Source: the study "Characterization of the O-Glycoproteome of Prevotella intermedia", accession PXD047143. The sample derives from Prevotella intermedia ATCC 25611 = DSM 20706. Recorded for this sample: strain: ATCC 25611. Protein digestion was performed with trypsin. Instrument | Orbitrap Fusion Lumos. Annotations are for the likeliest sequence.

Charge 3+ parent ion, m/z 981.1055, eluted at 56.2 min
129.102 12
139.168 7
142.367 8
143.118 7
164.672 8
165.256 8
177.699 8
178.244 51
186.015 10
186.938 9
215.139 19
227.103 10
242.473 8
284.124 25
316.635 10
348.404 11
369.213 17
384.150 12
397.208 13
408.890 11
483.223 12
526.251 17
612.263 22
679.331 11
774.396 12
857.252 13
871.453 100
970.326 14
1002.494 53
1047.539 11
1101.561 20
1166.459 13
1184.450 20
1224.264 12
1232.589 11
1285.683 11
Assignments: y7 at 774.396 | y8 +P at 871.453 | y9 +M at 1002.494 | y10 +V at 1101.561 | y11 +M at 1232.589 | b7 at 857.252 | b8 +I at 970.326 | b10 +TL at 1184.450 | y1-H2O at 129.102 | b10-H2O at 1166.459 | int. IT at 215.139 | int. PE at 227.103 | int. PEG at 284.124 | int. PGDN at 384.150 | int. LPEG at 397.208 | int. PGDNV at 483.223 | int. PEGIE at 526.251 | int. PGDNVE at 612.263
Possible peptides:
#1 TMDC(cys)TGEITLPEGIEMVMPGDNVEIK: 0.35
#2 something else: 0.65
Neutral mass: 2940.295 Da